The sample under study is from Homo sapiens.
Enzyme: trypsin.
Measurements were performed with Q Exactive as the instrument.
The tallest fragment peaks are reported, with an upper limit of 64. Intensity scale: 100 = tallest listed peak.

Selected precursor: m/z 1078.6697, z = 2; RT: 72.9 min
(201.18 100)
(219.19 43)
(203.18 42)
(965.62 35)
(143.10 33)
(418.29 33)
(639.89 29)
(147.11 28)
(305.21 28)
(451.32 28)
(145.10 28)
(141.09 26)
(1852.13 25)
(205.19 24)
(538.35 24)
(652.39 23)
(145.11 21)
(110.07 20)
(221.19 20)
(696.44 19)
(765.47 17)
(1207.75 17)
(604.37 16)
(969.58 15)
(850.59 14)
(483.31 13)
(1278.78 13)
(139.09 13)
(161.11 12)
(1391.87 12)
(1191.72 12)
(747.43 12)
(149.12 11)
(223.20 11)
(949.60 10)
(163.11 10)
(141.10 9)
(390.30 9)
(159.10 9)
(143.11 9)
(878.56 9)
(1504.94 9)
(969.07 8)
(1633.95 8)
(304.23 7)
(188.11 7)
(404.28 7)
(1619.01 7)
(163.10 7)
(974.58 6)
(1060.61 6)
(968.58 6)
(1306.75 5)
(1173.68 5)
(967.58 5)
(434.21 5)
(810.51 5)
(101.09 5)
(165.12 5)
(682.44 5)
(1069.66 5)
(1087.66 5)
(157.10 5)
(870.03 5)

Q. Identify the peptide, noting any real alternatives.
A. [+304.2054]-LK[+304.2054]DLEALLNSK[+304.2054]
ID confidence: 0.99

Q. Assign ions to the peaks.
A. 305.21 (tag ion), 390.30 (a1+), 418.29 (b1+), 451.32 (y1+), 538.35 (y2+), 604.37 (b5++), 639.89 (b6++), 652.39 (y3+), 696.44 (b7++), 765.47 (y4+), 850.59 (b2+), 870.03 (y10++), 878.56 (y5+), 949.60 (y6+), 965.62 (b3+), 1060.61 (y7-H2O+), 1069.66 (parent-H2O++), 1191.72 (y8+), 1207.75 (b5+), 1278.78 (b6+), 1306.75 (y9+), 1391.87 (b7+), 1504.94 (b8+)